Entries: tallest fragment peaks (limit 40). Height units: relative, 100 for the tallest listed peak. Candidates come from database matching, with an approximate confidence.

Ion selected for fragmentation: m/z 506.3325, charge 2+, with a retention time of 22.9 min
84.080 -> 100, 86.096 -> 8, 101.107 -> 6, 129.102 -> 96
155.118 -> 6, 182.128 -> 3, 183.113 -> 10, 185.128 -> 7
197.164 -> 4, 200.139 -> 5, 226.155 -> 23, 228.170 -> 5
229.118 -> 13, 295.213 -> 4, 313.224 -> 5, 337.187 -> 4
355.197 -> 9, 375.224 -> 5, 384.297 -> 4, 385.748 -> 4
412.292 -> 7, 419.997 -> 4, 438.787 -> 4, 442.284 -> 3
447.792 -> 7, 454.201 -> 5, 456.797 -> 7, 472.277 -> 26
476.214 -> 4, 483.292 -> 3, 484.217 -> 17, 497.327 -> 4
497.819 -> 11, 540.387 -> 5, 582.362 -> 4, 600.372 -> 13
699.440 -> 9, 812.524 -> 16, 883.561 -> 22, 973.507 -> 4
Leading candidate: KALVKPKEV [secure]
PTMs: none
Elemental formula: C47H86N12O12
Bond coverage: 7 of 8
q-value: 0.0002
Protein's organism: Homo sapiens
Marked peaks: 84.080: Imm-K-NH3, 86.096: Imm-L/I, 101.107: a1+, 182.128: b2-H2O+, 183.113: b2-NH3+, 200.139: b2+, 229.118: y2-H2O+, 295.213: b3-H2O+, 313.224: b3+, 337.187: PKE-H2O internal, 355.197: PKE internal, 375.224: y3+, 384.297: a4+, 412.292: b4+, 438.787: b8-H2O++, 442.284: y8++, 447.792: b8++, 472.277: y4+, 483.292: KPKE internal, 497.327: p-H2O++, 497.819: p-NH3++, 540.387: b5+, 582.362: y5-H2O+, 600.372: y5+, 699.440: y6+, 812.524: y7+, 883.561: y8+

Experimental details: The biological material was derived from Homo sapiens. Experimental condition: run type: fraction series; strain: SK-N-MC expressing HLA-A*02:01; material: cells; health: Ewing sarcoma; treatment: interferon gamma; dose: 100 IU/mL; time: 24 h; extract: HLA class I peptides (bb7.2 immunoprecipitation); fraction: 1. These peptides were analyzed without prior protease digestion. These are HCD spectra acquired on Orbitrap Fusion.